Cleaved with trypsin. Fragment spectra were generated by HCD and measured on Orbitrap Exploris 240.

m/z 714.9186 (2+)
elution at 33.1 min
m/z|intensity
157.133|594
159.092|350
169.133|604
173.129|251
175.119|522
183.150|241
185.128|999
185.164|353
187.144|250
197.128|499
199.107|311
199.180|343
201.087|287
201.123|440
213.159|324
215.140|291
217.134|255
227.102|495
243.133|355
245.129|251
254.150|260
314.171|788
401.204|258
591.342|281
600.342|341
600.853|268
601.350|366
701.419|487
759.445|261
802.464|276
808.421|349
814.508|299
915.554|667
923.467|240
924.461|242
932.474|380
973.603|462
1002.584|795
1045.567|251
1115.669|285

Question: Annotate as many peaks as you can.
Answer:
y6: 701.42
y7 +I: 814.51
y8 +T: 915.55
y9 +S: 1002.58
y10 +L: 1115.67
b2 +IA: 185.13
b3 +E: 314.17
a2: 157.13
internal AELS: 401.20

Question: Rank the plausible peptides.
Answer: IAELSTIAQEIIK
Estimated confidence: very high, 99%

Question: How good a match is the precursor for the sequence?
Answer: From the calculated m/z, 714.9190, an error of -0.6 ppm follows.

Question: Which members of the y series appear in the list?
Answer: y6, y7, y8, y9 and y10.

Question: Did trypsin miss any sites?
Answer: None.